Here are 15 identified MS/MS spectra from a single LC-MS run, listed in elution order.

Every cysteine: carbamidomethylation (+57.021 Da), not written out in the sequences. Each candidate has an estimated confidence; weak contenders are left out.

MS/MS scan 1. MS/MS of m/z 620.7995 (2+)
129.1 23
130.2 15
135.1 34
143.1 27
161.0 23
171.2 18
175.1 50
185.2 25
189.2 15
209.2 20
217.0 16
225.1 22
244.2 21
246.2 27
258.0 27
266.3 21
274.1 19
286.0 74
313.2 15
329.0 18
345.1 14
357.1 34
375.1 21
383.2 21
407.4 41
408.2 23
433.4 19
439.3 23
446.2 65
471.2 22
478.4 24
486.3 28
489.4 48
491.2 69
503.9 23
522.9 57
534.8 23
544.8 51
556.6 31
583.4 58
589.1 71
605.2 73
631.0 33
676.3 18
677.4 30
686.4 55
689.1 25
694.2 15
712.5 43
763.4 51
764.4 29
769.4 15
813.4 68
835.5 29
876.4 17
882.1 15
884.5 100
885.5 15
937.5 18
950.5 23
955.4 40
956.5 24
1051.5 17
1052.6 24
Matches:
#1 GDLAATEHAEAR (99%)
Fragment annotation:
mz,ion
175.1,y1
246.2,y2
286.0,b3
357.1,b4
375.1,y3
407.4,y7++
446.2,y4
478.4,y9++
534.8,y10++
583.4,y5
712.5,y6
813.4,y7
884.5,y8
885.5,y8 isotope
937.5,y9-H2O
955.4,y9
956.5,y9 isotope
1051.5,y10-NH3

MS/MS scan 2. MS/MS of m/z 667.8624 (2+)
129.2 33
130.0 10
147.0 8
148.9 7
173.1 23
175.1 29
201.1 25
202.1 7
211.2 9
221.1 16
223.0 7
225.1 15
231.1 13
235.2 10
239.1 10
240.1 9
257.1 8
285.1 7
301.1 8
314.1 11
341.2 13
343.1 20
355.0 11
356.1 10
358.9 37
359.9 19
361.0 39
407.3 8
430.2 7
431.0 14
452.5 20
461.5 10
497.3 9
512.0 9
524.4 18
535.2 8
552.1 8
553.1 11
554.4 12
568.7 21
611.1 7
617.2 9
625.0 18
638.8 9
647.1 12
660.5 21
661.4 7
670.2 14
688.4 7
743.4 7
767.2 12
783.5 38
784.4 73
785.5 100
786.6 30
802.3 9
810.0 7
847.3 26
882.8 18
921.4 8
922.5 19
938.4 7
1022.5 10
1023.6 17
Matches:
#1 SLITHPATTTHR (99%)
Fragment annotation:
mz,ion
173.1,a2
175.1,y1
201.1,b2
314.1,b3
361.0,b7++
497.3,y4-NH3
524.4,a5
783.5,y7
922.5,b9
1023.6,b10

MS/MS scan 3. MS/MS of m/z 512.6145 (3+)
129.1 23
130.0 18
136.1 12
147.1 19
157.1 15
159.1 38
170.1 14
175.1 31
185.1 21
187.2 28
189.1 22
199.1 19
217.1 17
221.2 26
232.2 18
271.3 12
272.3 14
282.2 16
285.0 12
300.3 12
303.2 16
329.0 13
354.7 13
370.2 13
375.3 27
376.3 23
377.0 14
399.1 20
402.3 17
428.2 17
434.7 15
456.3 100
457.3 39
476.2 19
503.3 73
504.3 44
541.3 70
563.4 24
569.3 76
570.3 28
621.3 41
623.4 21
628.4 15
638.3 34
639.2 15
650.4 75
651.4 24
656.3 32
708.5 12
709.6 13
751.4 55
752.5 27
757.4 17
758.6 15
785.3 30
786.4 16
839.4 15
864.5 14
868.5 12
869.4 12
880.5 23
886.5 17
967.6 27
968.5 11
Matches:
#1 RQGGGISETFTVRK (99%)
Fragment annotation:
mz,ion
129.1,a1 or y1-H2O
147.1,y1
303.2,y2
329.0,b7++
399.1,b4 or y11+++
402.3,y3
428.2,a5
434.7,b9-H2O++
456.3,b5
457.3,b5 isotope
503.3,y4
569.3,b6 or y10++
638.3,b7-H2O
639.2,b7-H2O isotope
650.4,y5
651.4,y5 isotope
656.3,b7
751.4,y6
752.5,y6 isotope
785.3,b8
786.4,b8 isotope
880.5,y7
886.5,b9
967.6,y8
968.5,y8 isotope

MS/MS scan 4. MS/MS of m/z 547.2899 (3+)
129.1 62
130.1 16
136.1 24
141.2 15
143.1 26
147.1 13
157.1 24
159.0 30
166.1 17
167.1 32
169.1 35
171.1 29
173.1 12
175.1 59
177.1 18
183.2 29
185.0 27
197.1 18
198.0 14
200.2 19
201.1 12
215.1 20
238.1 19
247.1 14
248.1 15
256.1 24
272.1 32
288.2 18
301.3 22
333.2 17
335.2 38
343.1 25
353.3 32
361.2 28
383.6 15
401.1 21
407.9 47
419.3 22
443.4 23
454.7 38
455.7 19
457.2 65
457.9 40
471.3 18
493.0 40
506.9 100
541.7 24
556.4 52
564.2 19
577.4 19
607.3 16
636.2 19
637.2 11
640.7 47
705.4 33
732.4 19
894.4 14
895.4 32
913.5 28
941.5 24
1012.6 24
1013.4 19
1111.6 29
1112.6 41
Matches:
#1 VASGPVHGAHVVPAPSAS (90%)
Fragment annotation:
mz,ion
143.1,a2
171.1,b2
177.1,y2
343.1,y4-H2O
353.3,b8++
361.2,y4
457.2,b10++
506.9,b11++
556.4,b12++
640.7,b14++
705.4,b8
732.4,b16++
913.5,b10
1012.6,b11
1013.4,b11 isotope
1111.6,b12

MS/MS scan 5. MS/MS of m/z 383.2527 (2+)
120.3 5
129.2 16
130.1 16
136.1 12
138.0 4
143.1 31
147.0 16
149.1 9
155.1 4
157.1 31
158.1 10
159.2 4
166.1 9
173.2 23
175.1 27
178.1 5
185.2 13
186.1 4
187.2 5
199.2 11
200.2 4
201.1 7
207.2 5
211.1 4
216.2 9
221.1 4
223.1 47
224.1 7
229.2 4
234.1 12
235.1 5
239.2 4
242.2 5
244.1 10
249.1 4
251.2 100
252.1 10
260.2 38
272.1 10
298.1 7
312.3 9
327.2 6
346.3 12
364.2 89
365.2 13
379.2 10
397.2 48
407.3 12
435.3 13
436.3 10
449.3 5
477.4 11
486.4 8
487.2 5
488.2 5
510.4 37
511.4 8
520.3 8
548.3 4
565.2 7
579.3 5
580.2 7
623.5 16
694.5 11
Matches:
#1 AALLHLK (99%)
Fragment annotation:
mz,ion
129.2,y1-H2O
130.1,y1-NH3
143.1,b2
147.0,y1
242.2,y2-H2O
260.2,y2
312.3,y5++
379.2,y3-H2O
397.2,y3
488.2,b5-H2O
510.4,y4
511.4,y4 isotope
623.5,y5
694.5,y6

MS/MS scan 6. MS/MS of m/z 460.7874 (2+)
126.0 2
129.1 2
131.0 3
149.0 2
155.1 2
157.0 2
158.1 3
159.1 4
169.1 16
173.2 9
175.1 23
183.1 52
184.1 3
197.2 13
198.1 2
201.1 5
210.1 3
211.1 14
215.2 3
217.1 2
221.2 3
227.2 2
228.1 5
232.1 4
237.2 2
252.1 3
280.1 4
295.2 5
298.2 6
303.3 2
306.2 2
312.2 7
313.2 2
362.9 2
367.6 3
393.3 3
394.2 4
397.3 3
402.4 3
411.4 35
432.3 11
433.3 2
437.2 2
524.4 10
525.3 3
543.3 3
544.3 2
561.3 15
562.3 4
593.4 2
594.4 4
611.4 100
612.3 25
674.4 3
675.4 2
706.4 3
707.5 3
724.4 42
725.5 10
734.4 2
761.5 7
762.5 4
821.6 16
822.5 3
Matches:
#1 VPISIVHR (99%)
Fragment annotation:
mz,ion
158.1,y1-NH3
169.1,a2
175.1,y1
197.2,b2
295.2,y2-NH3
306.2,y5++
312.2,y2
393.3,y3-H2O
394.2,y3-NH3
397.3,b4
411.4,y3
524.4,y4
525.3,y4 isotope
593.4,y5-H2O
594.4,y5-NH3
611.4,y5
612.3,y5 isotope
706.4,y6-H2O
707.5,y6-NH3
724.4,y6
725.5,y6 isotope
821.6,y7
822.5,y7 isotope

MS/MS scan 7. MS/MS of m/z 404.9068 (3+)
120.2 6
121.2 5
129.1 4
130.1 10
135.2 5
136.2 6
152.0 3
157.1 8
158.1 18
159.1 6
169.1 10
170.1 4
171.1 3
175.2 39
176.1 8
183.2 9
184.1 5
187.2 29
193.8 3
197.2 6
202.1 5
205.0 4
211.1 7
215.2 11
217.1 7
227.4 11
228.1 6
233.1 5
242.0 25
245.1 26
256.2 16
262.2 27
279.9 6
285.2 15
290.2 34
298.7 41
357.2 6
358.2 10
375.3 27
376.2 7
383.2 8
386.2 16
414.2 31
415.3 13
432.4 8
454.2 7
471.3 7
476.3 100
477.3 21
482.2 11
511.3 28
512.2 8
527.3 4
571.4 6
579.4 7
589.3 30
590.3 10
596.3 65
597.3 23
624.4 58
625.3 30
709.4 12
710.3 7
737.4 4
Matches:
#1 GAREPLITLSR (99%)
Fragment annotation:
mz,ion
129.1,b2
158.1,y1-NH3
175.2,y1
245.1,y2-NH3
256.2,b5++
262.2,y2
285.2,b3
358.2,y3-NH3
375.3,y3
376.2,y3 isotope
386.2,a4 or y10+++
414.2,b4
476.3,y4
477.3,y4 isotope
511.3,b5
512.2,b5 isotope
571.4,y5-H2O
589.3,y5
590.3,y5 isotope
624.4,b6
625.3,b6 isotope
737.4,b7

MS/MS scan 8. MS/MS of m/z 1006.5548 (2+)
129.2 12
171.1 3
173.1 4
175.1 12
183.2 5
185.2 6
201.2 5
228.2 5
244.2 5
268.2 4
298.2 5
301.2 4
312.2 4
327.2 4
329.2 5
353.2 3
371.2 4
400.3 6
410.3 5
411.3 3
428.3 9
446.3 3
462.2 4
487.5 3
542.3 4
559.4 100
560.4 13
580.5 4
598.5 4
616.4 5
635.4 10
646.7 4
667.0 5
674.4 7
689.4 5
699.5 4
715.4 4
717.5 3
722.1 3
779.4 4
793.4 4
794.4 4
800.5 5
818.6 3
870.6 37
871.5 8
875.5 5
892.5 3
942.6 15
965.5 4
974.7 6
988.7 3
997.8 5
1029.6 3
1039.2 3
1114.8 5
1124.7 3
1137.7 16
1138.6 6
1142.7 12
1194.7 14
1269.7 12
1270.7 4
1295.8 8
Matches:
#1 KVTVSTTTGPGIPVDPSVTR (99%)
Fragment annotation:
mz,ion
175.1,y1
228.2,b2
301.2,a3
312.2,b3-NH3
329.2,b3
400.3,a4
410.3,b4-H2O
428.3,b4
462.2,y4
542.3,y5-NH3
559.4,y5
560.4,y5 isotope
598.5,b6-H2O
616.4,b6
674.4,y6
699.5,b7-H2O
717.5,b7
800.5,b8-H2O
818.6,b8
870.6,y8
871.5,y8 isotope
875.5,b9
942.6,y19++
965.5,y9-H2O
1029.6,b11
1124.7,b12-H2O
1137.7,y11
1138.6,y11 isotope
1142.7,b12
1194.7,y12
1295.8,y13

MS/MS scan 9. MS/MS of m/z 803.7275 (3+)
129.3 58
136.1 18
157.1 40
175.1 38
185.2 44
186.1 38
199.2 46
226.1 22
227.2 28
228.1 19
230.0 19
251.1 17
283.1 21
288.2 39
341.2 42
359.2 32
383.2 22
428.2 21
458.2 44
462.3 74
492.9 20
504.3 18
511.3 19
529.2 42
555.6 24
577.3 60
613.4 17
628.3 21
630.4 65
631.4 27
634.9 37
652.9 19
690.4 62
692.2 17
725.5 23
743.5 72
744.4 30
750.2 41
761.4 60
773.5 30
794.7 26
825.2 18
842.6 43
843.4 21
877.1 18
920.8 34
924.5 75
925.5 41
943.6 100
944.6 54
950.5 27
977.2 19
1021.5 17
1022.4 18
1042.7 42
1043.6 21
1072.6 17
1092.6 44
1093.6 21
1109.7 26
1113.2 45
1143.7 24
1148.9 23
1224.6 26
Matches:
#1 LASGQLSHDYIDGKYAIDTGER (99%)
Fragment annotation:
mz,ion
136.1,imm(Y)
157.1,a2 or y1-H2O
175.1,y1
185.2,b2
462.3,y4
577.3,y5
690.4,y6
743.5,b14++
761.4,y7
825.2,b15++
877.1,y15++
920.8,y16++
924.5,y8
925.5,y8 isotope
977.2,y17++
1072.6,b10
1109.7,y10
1113.2,y20++
1148.9,y21++
1224.6,y11

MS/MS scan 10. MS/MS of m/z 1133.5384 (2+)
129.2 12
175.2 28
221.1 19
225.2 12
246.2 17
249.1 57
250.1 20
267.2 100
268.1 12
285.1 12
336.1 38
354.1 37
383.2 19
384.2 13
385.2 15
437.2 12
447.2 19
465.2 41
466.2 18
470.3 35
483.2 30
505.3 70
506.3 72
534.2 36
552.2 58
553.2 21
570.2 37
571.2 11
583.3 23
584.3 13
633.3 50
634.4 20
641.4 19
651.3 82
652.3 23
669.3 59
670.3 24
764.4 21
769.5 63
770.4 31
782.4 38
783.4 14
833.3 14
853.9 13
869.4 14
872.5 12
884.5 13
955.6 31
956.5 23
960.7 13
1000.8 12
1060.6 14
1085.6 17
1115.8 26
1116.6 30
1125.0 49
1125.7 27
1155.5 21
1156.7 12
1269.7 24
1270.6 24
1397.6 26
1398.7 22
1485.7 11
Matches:
#1 EHSESVISGANAEADSVLSHAR (99%)
Fragment annotation:
mz,ion
175.2,y1
246.2,y2
249.1,b2-H2O
267.2,b2
336.1,b3-H2O
354.1,b3
383.2,y3
465.2,b4-H2O
470.3,y4
483.2,b4
552.2,b5-H2O
553.2,b5-H2O isotope
570.2,b5
571.2,b5 isotope
583.3,y5
641.4,a6
651.3,b6-H2O
652.3,b6-H2O isotope
669.3,b6
670.3,b6 isotope
764.4,b7-H2O
769.5,y7
770.4,y7 isotope
782.4,b7
783.4,b7 isotope
869.4,b8
884.5,y8
955.6,y9
956.5,y9 isotope
1000.8,y20++
1125.0,precursor-H2O++
1155.5,y11
1156.7,y11 isotope
1269.7,y12
1397.6,y14
1398.7,y14 isotope

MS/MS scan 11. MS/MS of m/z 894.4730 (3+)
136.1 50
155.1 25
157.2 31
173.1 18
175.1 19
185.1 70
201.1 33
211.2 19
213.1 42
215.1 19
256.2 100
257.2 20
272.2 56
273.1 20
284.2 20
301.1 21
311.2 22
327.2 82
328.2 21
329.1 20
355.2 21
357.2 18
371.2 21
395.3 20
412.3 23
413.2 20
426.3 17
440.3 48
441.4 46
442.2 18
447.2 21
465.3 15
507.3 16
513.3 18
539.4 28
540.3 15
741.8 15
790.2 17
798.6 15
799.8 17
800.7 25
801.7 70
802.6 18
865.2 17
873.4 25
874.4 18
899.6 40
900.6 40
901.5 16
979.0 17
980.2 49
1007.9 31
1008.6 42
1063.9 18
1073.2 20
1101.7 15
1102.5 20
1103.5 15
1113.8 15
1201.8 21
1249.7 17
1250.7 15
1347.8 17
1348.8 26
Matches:
#1 ALAALVEGPDGSPGVFVSDGFGVVHRK (99%)
Fragment annotation:
mz,ion
157.2,a2
185.1,b2
256.2,b3
327.2,b4
440.3,y3 or b5
539.4,y4 or b6
873.4,y17++
899.6,y8
979.0,y19++
1007.9,y20++
1101.7,y10
1347.8,y12

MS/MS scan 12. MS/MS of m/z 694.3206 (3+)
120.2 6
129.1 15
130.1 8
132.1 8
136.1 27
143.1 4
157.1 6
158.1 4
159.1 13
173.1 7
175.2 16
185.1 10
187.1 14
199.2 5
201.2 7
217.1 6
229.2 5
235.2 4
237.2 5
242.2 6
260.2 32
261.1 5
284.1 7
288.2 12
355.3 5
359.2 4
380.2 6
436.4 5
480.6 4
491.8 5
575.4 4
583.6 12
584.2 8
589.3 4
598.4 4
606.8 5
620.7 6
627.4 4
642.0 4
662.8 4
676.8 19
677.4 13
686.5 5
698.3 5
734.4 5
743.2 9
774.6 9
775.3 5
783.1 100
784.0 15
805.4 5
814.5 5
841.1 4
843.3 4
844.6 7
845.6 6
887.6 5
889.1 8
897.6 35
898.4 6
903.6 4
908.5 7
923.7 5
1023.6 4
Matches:
#1 TWNDPDADRELANFFNR (90%)
Fragment annotation:
mz,ion
120.2,imm(F)
159.1,imm(W)
175.2,y1
260.2,a2
288.2,b2
436.4,y3
583.6,y9++ or y4
676.8,y11++
734.4,y12++
783.1,y13++
897.6,y15++

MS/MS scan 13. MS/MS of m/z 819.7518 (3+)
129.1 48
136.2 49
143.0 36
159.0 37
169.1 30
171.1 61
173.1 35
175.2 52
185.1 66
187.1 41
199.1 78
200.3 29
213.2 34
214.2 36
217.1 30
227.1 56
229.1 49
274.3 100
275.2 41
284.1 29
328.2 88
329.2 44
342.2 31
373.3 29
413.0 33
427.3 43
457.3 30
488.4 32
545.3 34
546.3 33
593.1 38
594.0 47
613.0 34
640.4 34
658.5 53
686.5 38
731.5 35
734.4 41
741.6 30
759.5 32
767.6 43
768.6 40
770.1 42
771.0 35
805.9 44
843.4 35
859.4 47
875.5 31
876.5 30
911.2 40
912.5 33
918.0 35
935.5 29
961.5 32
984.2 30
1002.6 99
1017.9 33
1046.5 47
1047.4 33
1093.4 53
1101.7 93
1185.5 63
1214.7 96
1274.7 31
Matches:
#1 DRLFETLVAVEPEVEHGFDVR (90%)
Fragment annotation:
mz,ion
175.2,y1
274.3,y2
593.1,y10++ or y5
741.6,b13-H2O++
859.4,y7
875.5,b7
961.5,b17++

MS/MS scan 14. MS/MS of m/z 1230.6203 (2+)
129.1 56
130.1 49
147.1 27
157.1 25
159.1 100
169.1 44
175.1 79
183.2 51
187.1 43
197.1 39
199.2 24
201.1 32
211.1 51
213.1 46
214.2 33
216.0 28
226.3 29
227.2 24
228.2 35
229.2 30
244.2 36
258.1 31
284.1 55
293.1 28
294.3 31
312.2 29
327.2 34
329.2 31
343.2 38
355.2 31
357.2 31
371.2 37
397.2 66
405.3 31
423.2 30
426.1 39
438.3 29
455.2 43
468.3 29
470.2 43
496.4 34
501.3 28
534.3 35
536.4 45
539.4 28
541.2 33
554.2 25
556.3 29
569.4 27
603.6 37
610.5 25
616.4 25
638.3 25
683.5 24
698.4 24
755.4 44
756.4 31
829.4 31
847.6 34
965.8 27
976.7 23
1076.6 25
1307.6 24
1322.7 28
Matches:
#1 LPWPDGTVVYEIDQPDVIEFK (90%)
Fragment annotation:
mz,ion
129.1,y1-H2O
147.1,y1
159.1,imm(W)
183.2,a2
211.1,b2
294.3,y2
397.2,b3
423.2,y3
536.4,y4
638.3,a6
847.6,y7 or y14++
965.8,b9

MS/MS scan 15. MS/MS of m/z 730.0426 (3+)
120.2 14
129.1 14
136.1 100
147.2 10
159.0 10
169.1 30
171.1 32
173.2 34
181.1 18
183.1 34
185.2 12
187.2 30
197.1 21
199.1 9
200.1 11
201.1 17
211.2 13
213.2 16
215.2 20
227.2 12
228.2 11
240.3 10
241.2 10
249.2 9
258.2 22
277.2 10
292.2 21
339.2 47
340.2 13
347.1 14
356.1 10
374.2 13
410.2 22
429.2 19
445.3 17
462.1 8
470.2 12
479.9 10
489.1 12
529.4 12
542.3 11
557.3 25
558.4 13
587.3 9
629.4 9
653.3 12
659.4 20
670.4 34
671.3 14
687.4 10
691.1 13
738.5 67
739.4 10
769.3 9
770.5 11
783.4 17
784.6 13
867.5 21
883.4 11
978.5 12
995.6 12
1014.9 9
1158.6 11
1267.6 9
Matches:
#1 APEEVLEDVIDGYVTIAGAAR (90%)
Fragment annotation:
mz,ion
136.1,imm(Y)
169.1,b2
356.1,y4-H2O
374.2,y4
445.3,y5
653.3,y13++
659.4,y7
883.4,b8
978.5,y10
1267.6,b12

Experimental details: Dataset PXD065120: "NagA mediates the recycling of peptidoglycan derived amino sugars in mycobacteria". The sample analysed here came from Mycolicibacterium smegmatis. Experimental condition: material: whole cells; medium: Middlebrook 7H9; time: mid-exponential phase (OD600 0.8); genotype: wild type. Digestion: trypsin. Measured on Orbitrap Fusion. Low-resolution MS/MS; allow 0.5 m/z on fragment masses.